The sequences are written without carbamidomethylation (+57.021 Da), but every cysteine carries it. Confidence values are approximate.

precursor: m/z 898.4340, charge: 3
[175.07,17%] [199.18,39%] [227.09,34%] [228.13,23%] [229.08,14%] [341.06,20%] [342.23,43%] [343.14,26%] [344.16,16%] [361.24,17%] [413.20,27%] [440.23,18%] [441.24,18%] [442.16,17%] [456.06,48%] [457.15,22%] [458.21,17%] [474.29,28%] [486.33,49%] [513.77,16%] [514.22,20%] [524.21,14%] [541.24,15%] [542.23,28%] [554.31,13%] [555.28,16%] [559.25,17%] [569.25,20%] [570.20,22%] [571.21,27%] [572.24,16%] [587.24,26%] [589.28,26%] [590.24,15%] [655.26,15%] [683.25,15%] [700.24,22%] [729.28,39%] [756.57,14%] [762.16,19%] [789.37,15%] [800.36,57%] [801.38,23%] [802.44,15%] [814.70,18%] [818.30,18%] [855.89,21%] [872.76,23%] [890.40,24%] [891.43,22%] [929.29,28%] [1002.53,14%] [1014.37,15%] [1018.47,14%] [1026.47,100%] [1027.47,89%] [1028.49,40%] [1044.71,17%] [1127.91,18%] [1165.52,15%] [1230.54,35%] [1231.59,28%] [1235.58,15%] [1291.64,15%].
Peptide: EDNDLIIDVNQDGSFQTAEDLTLK, very likely, 85%
Calculated monoisotopic mass: 2692.2715 Da
Error: +3.2 ppm
Explained intensity: 26%
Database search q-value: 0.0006
Stretches of unproven order: E1-L5, I7-D12, G13-S14, A18-E19, T22-K24
Explained peaks: 227.09 b2-H2O, 341.06 b3-H2O, 361.24 y3, 456.06 b4-H2O, 474.29 y4, 559.25 a5, 569.25 b5-H2O, 570.20 b5-NH3, 587.24 b5, 589.28 y5, 655.26 y12²⁺, 683.25 b6-NH3, 700.24 b6, 789.37 y7, 890.40 y8, 1018.47 y9, 1165.52 y10, 1235.58 y11-NH3, 1291.64 y12-H2O

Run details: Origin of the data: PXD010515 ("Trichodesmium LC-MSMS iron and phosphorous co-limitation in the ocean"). Sample species: Trichodesmium erythraeum IMS101. Peptides were generated by digestion with trypsin. Measured on Orbitrap Fusion. Fragments were measured at unit resolution, so match them within 0.5 m/z.